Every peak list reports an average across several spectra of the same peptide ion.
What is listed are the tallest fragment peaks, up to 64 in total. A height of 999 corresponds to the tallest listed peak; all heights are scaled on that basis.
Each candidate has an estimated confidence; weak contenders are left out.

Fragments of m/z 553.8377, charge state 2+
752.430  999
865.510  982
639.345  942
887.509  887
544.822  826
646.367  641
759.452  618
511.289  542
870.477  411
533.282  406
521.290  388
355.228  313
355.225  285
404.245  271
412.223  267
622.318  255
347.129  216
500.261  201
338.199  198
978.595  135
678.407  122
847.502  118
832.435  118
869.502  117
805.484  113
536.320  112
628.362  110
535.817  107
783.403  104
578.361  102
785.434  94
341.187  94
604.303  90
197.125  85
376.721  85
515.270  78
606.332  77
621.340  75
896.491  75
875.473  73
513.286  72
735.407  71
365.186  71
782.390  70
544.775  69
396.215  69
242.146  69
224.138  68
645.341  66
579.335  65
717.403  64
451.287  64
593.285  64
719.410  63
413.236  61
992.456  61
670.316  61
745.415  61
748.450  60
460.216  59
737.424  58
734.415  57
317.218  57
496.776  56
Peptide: QLLLQVAGHK
Confidence in the match: very strong
Matched intensity: 48%
Matched peaks:
752.430  999 [y7]
865.510  982 [y8]
639.345  942 [y6]
887.509  887 [?]
544.822  826 [prec-18^2]
646.367  641 [?]
759.452  618 [?]
511.289  542 [y5]
870.477  411 [?]
533.282  406 [?]
521.290  388 [?]
355.228  313 [b3]
355.225  285 [?]
404.245  271 [?]
412.223  267 [y4]
622.318  255 [y6-17]
347.129  216 [?]
500.261  201 [?]
338.199  198 [b3-17]
978.595  135 [y9]
678.407  122 [b6-17]
847.502  118 [?]
832.435  118 [?]
869.502  117 [?]
805.484  113 [b8-18]
536.320  112 [?]
628.362  110 [?]
535.817  107 [?]
783.403  104 [?]
578.361  102 [b5-18]
785.434  94 [?]
341.187  94 [y3]
604.303  90 [?]
197.125  85 [?]
376.721  85 [y7^2]
515.270  78 [?]
606.332  77 [?]
621.340  75 [?]
896.491  75 [?]
875.473  73 [?]
513.286  72 [?]
735.407  71 [y7-17]
365.186  71 [int(VAGH)]
782.390  70 [?]
544.775  69 [?]
396.215  69 [?]
242.146  69 [b2]
224.138  68 [b2-18]
645.341  66 [?]
579.335  65 [b5-17]
717.403  64 [?]
451.287  64 [b4-17]
593.285  64 [?]
719.410  63 [?]
413.236  61 [?]
992.456  61 [?]
670.316  61 [?]
745.415  61 [?]
748.450  60 [?]
460.216  59 [?]
737.424  58 [?]
734.415  57 [?]
317.218  57 [?]
496.776  56 [?]

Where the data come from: Species: Zea mays. Fragmentation = CID.